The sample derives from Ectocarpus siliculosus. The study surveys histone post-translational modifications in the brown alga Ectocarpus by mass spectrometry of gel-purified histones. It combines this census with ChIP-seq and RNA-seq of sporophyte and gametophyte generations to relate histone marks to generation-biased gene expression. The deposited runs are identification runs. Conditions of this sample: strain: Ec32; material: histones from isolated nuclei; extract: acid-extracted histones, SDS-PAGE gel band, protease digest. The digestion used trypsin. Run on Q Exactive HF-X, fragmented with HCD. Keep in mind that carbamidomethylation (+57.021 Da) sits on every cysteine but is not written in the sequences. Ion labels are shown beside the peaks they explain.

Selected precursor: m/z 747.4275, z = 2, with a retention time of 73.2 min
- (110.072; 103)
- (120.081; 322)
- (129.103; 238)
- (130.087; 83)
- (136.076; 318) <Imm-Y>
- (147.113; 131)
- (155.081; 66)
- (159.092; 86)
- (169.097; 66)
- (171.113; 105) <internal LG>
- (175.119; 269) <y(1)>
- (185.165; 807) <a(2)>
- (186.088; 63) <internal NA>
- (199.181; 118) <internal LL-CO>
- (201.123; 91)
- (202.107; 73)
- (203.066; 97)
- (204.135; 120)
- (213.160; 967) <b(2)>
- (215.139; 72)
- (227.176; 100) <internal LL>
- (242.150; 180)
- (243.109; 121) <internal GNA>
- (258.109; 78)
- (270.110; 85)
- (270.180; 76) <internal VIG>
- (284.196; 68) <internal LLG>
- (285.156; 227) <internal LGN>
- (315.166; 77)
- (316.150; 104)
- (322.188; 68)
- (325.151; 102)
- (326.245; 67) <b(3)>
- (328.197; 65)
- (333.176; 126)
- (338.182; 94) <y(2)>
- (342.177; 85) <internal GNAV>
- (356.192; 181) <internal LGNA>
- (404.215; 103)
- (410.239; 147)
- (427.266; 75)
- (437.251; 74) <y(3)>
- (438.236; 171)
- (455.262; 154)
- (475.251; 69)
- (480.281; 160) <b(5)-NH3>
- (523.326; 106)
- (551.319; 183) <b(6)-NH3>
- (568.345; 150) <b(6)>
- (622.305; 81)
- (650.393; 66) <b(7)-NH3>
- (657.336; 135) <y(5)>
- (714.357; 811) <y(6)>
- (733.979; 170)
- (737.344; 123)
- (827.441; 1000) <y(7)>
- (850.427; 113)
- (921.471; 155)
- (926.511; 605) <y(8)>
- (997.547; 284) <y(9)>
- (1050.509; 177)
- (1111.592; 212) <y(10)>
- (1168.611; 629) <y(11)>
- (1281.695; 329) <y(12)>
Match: VLLGNAVIGGYVYR
Confidence: very strong
Also possible: none in contention
Modifications: none
Formula: C70H112N18O18
Calculated monoisotopic mass: 1492.8402 Da
Mass error: +0.2 ppm
Intensity explained: 67%
Bond coverage: 11 of 13
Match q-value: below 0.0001
Observed mass: 1492.840 Da